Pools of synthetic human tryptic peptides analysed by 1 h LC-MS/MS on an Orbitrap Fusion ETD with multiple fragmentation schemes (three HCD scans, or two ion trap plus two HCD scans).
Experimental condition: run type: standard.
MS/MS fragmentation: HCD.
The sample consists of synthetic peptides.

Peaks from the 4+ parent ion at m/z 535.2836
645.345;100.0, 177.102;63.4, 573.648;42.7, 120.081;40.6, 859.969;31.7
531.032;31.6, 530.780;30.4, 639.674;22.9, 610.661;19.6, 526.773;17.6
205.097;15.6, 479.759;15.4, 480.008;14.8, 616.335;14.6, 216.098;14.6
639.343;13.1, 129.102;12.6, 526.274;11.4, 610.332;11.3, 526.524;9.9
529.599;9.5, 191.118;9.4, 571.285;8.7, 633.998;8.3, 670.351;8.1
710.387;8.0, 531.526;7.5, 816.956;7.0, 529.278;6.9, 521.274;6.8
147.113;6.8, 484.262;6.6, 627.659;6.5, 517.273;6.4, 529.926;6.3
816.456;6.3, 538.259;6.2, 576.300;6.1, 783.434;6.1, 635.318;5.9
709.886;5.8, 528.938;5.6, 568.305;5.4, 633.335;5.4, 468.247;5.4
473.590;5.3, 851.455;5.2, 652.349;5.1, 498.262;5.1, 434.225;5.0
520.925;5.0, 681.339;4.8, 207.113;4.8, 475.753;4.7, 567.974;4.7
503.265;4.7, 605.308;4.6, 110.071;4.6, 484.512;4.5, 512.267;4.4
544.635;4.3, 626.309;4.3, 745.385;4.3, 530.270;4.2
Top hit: GFSQSSNLRIHQLVHTGEK 0.99
Modifications: none | Chemical formula: C92H148N30O29 | Calculated monoisotopic mass: 2137.1028 Da | Order not fixed by the main ion series: G1-F2, S6-Q12, T16-E18
Identified fragments: imm H 110.071, imm F 120.081, y(1)-H2O+ 129.102, y(1)+ 147.113, a(2)+ 177.102, b(2)+ 205.097, internal SQ 216.098, y(4)+ 434.225, y(17)++++ 484.262, y(17)++++ iso1 484.512, precursor-H2O++++ 530.780, precursor-NH3++++ 531.032, y(14)+++ 544.635, y(5)+ 571.285, y(15)+++ 573.648, b(11)-H2O++ 605.308, y(16)+++ 616.335, y(17)+++ 645.345, y(6)-H2O+ 652.349, y(6)+ 670.351, y(7)+ 783.434, y(14)++ 816.456, y(14)++ iso1 816.956, y(15)-NH3++ 851.455, y(15)++ 859.969